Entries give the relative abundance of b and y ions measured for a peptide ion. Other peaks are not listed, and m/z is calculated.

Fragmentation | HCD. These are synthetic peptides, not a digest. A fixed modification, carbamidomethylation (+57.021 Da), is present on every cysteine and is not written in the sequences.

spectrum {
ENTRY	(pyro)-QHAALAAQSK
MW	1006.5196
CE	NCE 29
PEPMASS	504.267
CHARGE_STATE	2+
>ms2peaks
(249.10,1000) b2
(391.17,890) b4
(320.14,720) b3
(759.44,410) y8
(617.36,400) y6
(688.40,390) y7
(433.24,290) y4
(234.14,230) y2
(575.29,180) b6
(362.20,100) y3
(147.11,80) y1
(646.33,70) b7
(448.75,40) y9(2+)
(774.39,40) b8
(861.42,20) b9
(323.67,10) b7(2+)
}

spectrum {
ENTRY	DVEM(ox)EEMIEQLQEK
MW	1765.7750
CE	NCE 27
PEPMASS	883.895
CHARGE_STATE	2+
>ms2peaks
(774.40,1000) y6
(1018.52,730) y8
(887.48,650) y7
(1147.57,590) y9
(1276.61,430) y10
(645.36,400) y5
(404.21,370) y3
(517.30,360) y4
(276.16,300) y2
(344.15,290) b3
(215.10,260) b2
(620.22,200) b5
(776.85,200) y12(2+)
(1423.64,200) y11
(880.31,190) b7
(147.11,80) y1
}

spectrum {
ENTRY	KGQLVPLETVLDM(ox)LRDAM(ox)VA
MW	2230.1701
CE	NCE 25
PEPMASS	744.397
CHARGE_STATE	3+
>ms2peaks
(1022.03,1000) b18(2+)
(948.52,390) b17(2+)
(189.12,220) y2
(526.33,130) b5
(913.00,130) b16(2+)
(533.32,110) b10(2+)
(855.48,90) b15(2+)
(966.56,90) b9
(1053.47,90) y9
(483.78,80) b9(2+)
(678.32,70) y6
(1065.63,70) b10
(336.16,60) y3
(1166.55,60) y10
(589.86,50) b11(2+)
(720.89,50) b13(2+)
(1071.57,50) b19(2+)
(777.43,40) b14(2+)
(865.51,40) b8
(647.37,30) b12(2+)
(791.41,30) y7
(938.44,30) y8
(433.26,20) b8(2+)
(583.78,20) y10(2+)
(853.43,20) y15(2+)
(312.20,10) b6(2+)
}

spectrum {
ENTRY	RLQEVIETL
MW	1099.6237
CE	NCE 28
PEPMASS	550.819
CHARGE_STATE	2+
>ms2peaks
(868.49,1000) b7
(739.45,670) b6
(626.36,510) b5
(233.15,490) y2
(969.54,230) b8
(132.10,210) y1
(527.29,140) b4
(313.68,80) b5(2+)
(485.27,50) b8(2+)
(370.23,40) b6(2+)
(362.19,30) y3
(398.25,30) b3
(434.75,30) b7(2+)
(475.28,10) y4
}

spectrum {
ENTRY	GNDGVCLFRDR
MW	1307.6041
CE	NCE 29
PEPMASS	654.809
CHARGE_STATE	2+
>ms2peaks
(511.76,1000) y8(2+)
(175.12,240) y1
(1134.50,180) b10
(569.28,50) y9(2+)
(172.07,30) b2
(287.10,30) b3
(290.15,30) y2
(344.12,30) b4
(866.43,30) y6
(433.72,20) y6(2+)
(443.19,20) b5
(1019.47,20) b9
}

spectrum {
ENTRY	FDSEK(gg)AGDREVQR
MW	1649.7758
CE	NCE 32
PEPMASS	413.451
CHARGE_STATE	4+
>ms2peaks
(465.74,1000) y8(2+)
(430.22,580) y7(2+)
(586.81,180) y9(2+)
(344.20,140) y5(2+)
(263.10,130) b2
(651.33,100) y10(2+)
(175.12,90) y1
(531.29,50) y4
(350.13,40) b3
(401.71,40) y6(2+)
(402.25,40) y3
(303.18,30) y2
(694.85,30) y11(2+)
(479.18,10) b4
}

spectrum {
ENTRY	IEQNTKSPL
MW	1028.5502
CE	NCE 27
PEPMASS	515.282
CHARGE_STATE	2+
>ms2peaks
(229.15,1000) y2
(243.13,930) b2
(787.43,880) y7
(801.41,670) b7
(394.22,420) y7(2+)
(659.37,400) y6
(916.47,390) y8
(316.19,280) y3
(371.19,200) b3
(458.74,190) y8(2+)
(545.33,190) y5
(444.28,170) y4
(449.74,170) b8(2+)
(714.38,120) b6
(586.28,90) b5
(898.46,90) b8
(485.24,60) b4
(401.21,30) b7(2+)
}

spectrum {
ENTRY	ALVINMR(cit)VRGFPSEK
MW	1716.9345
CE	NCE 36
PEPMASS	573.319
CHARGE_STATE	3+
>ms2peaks
(185.13,1000) b2
(460.24,810) y4
(664.33,350) y6
(717.88,350) y12(2+)
(661.34,340) y11(2+)
(147.11,320) y1
(284.20,210) b3
(767.41,210) y13(2+)
(276.16,170) y2
(363.19,130) y3
(604.32,80) y10(2+)
(607.31,80) y5
(538.80,20) y9(2+)
(1076.58,20) y9
(820.43,10) y7
}

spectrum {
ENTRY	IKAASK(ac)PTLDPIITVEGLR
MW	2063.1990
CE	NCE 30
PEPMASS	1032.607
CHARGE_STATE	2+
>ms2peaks
(1423.82,1000) y13
(997.60,810) y9
(641.40,470) b6
(1112.63,170) y10
(1067.61,140) b10
(242.19,100) b2
(345.22,100) y3
(313.22,90) b3
(674.38,70) y6
(712.41,70) y13(2+)
(1680.95,70) y15
(175.12,60) y1
(1225.72,60) y11
(1593.92,60) y14
(976.06,50) y18(2+)
(1326.76,50) y12
(1751.99,40) y16
(384.26,30) b4
(952.58,30) b9
(288.20,20) y2
(471.29,20) b5
(474.27,20) y4
(787.47,20) y7
(797.46,20) y14(2+)
(839.50,20) b8
}

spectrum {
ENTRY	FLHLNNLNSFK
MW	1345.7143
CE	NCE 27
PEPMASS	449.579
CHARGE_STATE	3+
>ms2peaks
(495.26,1000) y4
(739.39,550) b6
(381.21,280) y3
(147.11,250) y1
(294.18,230) y2
(398.22,200) b3
(625.35,200) b5
(600.33,140) y10(2+)
(608.34,130) y5
(511.30,90) b4
(370.20,70) b6(2+)
}

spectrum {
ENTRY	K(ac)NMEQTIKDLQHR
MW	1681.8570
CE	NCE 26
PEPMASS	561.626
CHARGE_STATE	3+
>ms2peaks
(699.86,1000) y11(2+)
(756.88,810) y12(2+)
(634.34,270) y10(2+)
(285.16,210) b2
(668.35,140) y5
(796.44,140) y6
(569.82,120) y9(2+)
(398.72,100) y6(2+)
(553.32,80) y4
(175.12,60) y1
(416.20,50) b3
(440.24,50) y3
(505.79,50) y8(2+)
(312.18,40) y2
(565.78,40) b9(2+)
(455.27,30) y7(2+)
(774.35,30) b6
(909.53,30) y7
(334.68,20) y5(2+)
(545.24,20) b4
(754.88,20) b12(2+)
(673.30,10) b5
}